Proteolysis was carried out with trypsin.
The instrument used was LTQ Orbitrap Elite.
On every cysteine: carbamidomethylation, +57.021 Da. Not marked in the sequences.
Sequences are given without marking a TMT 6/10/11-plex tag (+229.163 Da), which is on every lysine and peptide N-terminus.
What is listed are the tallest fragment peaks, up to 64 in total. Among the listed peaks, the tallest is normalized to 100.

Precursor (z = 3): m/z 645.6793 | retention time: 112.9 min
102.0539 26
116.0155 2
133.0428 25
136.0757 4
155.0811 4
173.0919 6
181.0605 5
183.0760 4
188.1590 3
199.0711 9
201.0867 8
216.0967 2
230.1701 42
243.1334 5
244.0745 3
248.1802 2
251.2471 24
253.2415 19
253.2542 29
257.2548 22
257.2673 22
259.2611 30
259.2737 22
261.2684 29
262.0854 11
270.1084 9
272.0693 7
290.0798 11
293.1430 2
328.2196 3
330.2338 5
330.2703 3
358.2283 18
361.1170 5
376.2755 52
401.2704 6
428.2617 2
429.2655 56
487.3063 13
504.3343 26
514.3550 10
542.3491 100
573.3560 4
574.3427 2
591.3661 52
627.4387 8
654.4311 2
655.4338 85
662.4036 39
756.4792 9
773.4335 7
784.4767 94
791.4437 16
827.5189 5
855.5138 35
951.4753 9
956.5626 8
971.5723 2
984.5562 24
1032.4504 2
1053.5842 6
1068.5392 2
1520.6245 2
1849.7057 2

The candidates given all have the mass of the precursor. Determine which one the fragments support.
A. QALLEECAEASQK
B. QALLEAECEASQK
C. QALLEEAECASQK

The answer is B, QALLEAECEASQK.

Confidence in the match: very high
Annotated peaks:
m/z 376.2755: y_1
m/z 504.3343: y_2
m/z 591.3661: y_3
m/z 662.4036: y_4
m/z 791.4437: y_5
m/z 951.4753: y_6
m/z 358.2283: b_1
m/z 429.2655: b_2
m/z 542.3491: b_3
m/z 655.4338: b_4
m/z 784.4767: b_5
m/z 855.5138: b_6
m/z 984.5562: b_7
m/z 487.3063: y_2-NH3
m/z 573.3560: y_3-H2O
m/z 574.3427: y_3-NH3
m/z 773.4335: y_5-H2O
m/z 330.2338: a_1
m/z 401.2704: a_2
m/z 514.3550: a_3
m/z 627.4387: a_4
m/z 756.4792: a_5
m/z 827.5189: a_6
m/z 956.5626: a_7
m/z 173.0919: EA-CO internal
m/z 183.0760: EA-H2O internal
m/z 201.0867: EA internal
m/z 216.0967: SQ internal
m/z 243.1334: LE internal
m/z 262.0854: EC-CO internal
m/z 272.0693: EC-H2O internal
m/z 290.0798: EC internal
m/z 361.1170: AEC internal
m/z 102.0539: imm. E
m/z 133.0428: imm. C(cam)
m/z 230.1701: whole tag